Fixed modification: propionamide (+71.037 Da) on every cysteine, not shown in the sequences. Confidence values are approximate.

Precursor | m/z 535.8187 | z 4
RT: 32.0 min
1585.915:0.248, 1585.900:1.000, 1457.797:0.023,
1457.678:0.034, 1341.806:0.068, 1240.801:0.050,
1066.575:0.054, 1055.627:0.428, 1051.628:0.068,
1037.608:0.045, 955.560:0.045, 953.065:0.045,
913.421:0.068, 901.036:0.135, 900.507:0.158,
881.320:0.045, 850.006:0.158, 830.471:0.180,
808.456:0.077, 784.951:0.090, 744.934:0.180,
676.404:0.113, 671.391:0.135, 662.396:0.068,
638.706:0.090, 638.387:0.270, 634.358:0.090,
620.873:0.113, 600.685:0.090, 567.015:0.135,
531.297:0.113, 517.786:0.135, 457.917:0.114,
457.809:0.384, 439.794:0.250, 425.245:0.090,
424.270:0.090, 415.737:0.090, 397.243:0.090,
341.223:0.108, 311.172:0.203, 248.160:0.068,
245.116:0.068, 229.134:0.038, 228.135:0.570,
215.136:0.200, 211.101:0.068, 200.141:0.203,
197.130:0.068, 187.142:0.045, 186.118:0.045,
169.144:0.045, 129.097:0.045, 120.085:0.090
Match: INLTIPFTGKPKPVVTWTK
Reliability: very high
Modifications: none; Measured neutral mass: 2139.246 Da
Fragment ions:
228.135: b2
1055.627: y9
638.387: y17+++
1585.915: y14
200.141: a2
744.934: y13++
830.471: y7
850.006: y15++
900.507: b8
671.391: y12++
531.297: PFTGK internal
620.873: y11++
676.404: y18+++
341.223: b3
397.243: PVVT internal
415.737: y7++
425.245: b4-NH3
600.685: y16+++
634.358: y5
784.951: y14-NH3++
197.130: PV internal
248.160: y2
662.396: y12-H2O++
1341.806: y12
1037.608: y9-H2O

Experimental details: Taxonomy: Dicentrarchus labrax. Recorded for this sample: run type: pooled QC. The protein sample was treated with trypsin for digestion. MS instrument: TripleTOF 5600.